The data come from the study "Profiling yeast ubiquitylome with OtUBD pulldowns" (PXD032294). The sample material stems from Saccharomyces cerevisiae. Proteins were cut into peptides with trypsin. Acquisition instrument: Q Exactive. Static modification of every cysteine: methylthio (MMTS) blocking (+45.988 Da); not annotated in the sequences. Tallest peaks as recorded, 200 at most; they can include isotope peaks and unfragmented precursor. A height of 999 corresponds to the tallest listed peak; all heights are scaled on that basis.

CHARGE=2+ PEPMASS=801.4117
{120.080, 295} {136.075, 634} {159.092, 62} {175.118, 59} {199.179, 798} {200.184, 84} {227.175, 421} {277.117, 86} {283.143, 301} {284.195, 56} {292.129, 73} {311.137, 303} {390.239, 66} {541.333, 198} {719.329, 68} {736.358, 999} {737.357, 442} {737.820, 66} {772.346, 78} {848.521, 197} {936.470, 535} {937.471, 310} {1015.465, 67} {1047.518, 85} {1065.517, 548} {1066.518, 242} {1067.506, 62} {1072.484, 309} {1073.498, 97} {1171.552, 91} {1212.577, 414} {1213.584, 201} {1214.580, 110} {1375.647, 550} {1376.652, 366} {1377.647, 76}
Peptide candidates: {"LIYFESLPWFMR": "99%"}
Molecular formula: C80H112N16O17S
Calculated monoisotopic mass: 1600.8112 Da
Explained intensity: 85%
Bonds covered: 6 of 11
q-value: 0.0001
From protein: GPI transamidase component GPI16 (GPI16, P38875)
Taxon: Saccharomyces cerevisiae
Neutral mass: 1600.809 Da
Annotated peaks: 120.080 (imm(F)) | 136.075 (imm(Y)) | 159.092 (imm(W)) | 175.118 (y1) | 199.179 (a2) | 200.184 (a2+i) | 227.175 (b2) | 277.117 (int(FE)) | 283.143 (int(YF-CO)) | 311.137 (int(YF)) | 390.239 (b3) | 719.329 (y5-NH3) | 736.358 (y5) | 737.357 (y5+i) | 936.470 (y7) | 937.471 (y7+i) | 1065.517 (y8) | 1066.518 (y8+i) | 1212.577 (y9) | 1213.584 (y9+i) | 1214.580 (y9+2i) | 1375.647 (y10) | 1376.652 (y10+i) | 1377.647 (y10+2i)